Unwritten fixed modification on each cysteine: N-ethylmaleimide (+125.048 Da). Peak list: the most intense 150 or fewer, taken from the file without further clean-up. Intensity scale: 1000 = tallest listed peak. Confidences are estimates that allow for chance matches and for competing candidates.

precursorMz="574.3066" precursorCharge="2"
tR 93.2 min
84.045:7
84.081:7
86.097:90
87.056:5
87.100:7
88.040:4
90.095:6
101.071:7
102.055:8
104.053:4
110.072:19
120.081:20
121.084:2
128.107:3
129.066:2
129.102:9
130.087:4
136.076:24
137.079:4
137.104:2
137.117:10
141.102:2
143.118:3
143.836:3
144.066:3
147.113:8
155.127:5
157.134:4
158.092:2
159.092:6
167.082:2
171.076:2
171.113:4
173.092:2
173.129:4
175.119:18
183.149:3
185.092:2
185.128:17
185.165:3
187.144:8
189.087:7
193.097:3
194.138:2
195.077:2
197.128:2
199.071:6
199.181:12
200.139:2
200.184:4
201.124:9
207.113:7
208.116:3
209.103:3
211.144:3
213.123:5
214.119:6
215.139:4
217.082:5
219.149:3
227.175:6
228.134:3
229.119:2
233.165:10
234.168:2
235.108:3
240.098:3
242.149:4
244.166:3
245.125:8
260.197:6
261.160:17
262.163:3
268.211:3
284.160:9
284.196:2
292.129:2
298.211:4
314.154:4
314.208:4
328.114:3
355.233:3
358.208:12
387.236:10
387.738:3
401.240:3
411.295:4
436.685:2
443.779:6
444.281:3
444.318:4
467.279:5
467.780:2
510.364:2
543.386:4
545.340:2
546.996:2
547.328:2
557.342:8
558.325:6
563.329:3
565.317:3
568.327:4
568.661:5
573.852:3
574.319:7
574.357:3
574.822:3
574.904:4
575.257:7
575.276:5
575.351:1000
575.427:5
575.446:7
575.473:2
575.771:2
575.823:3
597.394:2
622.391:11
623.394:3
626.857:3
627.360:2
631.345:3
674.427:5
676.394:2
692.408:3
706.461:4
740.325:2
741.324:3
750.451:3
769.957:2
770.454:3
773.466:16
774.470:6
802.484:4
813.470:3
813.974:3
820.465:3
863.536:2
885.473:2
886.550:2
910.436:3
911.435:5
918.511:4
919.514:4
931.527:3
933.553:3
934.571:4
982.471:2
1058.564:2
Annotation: 84.045: immonium E-H2O, 84.081: immonium K-NH3, 86.097: immonium L/I, 87.100: immonium L/I iso1, 88.040: a1, 101.071: immonium Q, 102.055: immonium E, 104.053: immonium M, 129.102: y1-H2O, 130.087: y1-NH3, 147.113: y1, 189.087: a2, 199.071: b2-H2O, 217.082: b2, 260.197: y2, 284.196: int. VAI, 298.211: int. AIL, 328.114: b3-H2O, 444.318: y4, 543.386: y5, 674.427: y6, 802.484: y7, 931.527: y8
Shortlist: {"DTEQMVAILK": "high"}
PTMs: none
Chemical formula: C49H86N12O17S
Monoisotopic mass: 1146.5955 Da
Neutral mass: 1146.599 Da
Order not shown by the fragments: D1-T2, A7-I8

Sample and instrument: The sample was prepared from Drosophila melanogaster. Conditions of this sample: strain: S2R+; material: cells; silac mix: Hakai knockdown (heavy) vs lacZ control knockdown (light), forward. Enzymatic digestion was performed using trypsin. MS instrument: Q Exactive Plus | fragmentation: HCD.